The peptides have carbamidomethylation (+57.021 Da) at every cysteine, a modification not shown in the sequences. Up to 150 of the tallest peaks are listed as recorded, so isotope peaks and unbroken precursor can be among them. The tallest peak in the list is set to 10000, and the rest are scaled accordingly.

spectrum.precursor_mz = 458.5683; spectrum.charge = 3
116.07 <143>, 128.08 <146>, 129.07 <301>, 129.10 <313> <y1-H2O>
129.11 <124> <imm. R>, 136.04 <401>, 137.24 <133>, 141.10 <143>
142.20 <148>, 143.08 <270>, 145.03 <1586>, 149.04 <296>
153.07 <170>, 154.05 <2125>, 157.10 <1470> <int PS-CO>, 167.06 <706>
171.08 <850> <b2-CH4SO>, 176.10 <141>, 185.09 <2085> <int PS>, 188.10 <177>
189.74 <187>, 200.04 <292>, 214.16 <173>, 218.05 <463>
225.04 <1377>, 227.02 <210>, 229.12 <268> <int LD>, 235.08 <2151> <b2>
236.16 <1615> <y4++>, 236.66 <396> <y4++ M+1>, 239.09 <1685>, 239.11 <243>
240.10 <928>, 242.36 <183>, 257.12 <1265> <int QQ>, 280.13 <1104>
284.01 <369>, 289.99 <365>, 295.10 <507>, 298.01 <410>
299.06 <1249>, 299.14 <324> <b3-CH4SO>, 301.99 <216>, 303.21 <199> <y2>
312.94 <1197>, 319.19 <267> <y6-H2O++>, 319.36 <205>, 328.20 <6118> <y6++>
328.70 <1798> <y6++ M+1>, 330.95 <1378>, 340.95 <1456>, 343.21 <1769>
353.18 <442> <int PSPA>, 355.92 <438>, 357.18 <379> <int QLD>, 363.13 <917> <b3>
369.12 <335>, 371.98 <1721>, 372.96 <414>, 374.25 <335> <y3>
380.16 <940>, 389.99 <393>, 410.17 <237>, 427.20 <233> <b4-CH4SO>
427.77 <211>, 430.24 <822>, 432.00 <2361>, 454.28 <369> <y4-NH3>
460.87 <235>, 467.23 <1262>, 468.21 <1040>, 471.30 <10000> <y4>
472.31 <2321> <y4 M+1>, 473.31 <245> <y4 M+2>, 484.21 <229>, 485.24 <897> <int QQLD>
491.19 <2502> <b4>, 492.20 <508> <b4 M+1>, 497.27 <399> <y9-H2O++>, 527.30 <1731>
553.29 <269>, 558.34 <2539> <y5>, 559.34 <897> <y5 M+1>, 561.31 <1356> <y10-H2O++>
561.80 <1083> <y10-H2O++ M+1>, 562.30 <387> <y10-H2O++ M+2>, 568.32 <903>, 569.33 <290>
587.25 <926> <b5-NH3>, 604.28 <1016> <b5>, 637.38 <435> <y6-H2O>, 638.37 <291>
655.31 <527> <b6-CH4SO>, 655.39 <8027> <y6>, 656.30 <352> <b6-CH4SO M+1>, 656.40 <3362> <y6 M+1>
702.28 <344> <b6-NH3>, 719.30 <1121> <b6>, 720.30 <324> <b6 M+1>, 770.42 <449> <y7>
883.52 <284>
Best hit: SM(ox)QQLDPSPARK (prob. 99%)
PTMs: oxidation on M2 | Precursor error: +4.5 ppm | Explained intensity: 62% | Source protein: Kinetochore-associated protein DSN1 homolog (DSN1, Q9H410) | Location: 324-335 | Protein's organism: Homo sapiens | Order not shown by the fragments: S1-M2, R11-K12

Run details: Taxon: Homo sapiens. Enzymatic digestion was performed using trypsin. The fragments were produced by HCD.